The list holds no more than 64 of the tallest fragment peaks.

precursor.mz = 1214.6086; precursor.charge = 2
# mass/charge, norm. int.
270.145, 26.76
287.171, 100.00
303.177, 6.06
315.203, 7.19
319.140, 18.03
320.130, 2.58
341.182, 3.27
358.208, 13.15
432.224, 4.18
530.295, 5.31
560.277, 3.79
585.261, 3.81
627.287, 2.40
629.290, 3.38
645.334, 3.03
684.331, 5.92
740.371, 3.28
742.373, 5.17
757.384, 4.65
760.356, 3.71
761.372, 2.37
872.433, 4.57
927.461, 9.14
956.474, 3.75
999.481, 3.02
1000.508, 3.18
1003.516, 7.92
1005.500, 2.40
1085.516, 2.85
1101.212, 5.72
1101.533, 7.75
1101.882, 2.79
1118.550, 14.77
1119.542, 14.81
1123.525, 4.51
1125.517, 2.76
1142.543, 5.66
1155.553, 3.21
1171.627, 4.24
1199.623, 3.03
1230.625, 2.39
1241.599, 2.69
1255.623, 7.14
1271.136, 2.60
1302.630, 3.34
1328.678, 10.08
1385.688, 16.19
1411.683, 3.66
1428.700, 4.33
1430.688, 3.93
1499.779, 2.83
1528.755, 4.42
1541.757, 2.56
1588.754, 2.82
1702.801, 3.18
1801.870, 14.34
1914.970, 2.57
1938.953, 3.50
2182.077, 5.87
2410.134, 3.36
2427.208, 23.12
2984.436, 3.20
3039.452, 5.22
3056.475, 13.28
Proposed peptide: unassigned

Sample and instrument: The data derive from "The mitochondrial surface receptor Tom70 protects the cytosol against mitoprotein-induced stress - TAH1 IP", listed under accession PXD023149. In terms of species, the sample is from Saccharomyces cerevisiae. The sample: material: cell lysate; extract: GFP-Trap immunoprecipitate. Proteolysis: trypsin. The data come from Q Exactive HF. Fragment m/z values are singly charged equivalents where a charge could be assigned, and as recorded otherwise.